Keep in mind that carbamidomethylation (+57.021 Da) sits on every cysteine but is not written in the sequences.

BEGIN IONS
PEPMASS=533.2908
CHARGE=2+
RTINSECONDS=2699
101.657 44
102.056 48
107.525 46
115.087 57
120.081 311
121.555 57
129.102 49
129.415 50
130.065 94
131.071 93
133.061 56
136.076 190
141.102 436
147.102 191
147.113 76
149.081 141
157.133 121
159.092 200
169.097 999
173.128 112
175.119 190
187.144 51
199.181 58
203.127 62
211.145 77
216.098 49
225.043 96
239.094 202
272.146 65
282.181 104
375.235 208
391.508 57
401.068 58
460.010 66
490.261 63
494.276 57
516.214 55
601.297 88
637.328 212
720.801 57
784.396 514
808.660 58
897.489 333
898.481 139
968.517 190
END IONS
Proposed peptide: PAIFFDTVR 0.99
Modifications: none | Molecular formula: C51H76N12O13 | Explained intensity: 55% | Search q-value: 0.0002
Fragment ions:
175.119,y1
375.235,y3
490.261,y4
637.328,y5
784.396,y6
897.489,y7
968.517,y8
169.097,b2
282.181,b3
141.102,a2
120.081,imm(F)

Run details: The proteins had been digested by trypsin. Acquisition details: instrument Q Exactive HF, fragmentation HCD.